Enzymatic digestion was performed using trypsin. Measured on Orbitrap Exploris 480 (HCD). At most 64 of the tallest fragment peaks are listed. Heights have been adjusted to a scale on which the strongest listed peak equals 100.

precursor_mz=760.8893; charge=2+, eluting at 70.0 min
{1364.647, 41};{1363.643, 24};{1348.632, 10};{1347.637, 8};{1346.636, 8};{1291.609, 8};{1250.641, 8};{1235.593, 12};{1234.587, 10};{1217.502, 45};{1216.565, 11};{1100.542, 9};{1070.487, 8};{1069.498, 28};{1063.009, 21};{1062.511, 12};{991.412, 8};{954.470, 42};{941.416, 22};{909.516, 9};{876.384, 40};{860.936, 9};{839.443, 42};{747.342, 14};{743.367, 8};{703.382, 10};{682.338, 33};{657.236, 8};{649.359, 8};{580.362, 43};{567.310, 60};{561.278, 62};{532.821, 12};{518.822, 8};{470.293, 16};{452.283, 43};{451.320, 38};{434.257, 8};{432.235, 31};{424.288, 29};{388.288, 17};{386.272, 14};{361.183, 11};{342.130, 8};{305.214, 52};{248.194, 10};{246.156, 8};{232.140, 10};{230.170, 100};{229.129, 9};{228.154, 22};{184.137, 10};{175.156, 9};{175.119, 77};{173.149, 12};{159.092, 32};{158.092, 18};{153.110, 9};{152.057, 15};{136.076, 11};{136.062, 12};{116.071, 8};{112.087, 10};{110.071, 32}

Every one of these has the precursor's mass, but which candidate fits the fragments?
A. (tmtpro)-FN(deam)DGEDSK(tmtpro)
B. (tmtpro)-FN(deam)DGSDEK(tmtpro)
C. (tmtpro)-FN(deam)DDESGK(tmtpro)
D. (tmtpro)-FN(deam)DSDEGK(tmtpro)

B. How many b and y ions does each candidate match? 7 for A, 9 for B, 7 for C and 7 for D.

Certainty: very high
Peak labels:
ion	m/z
cleaved tag	305.214
a1	424.288
y1	451.320
b1	452.283
b2	567.310
y2	580.362
b3	682.338
y5	839.443
b6	941.416
y6	954.470
y7	1069.498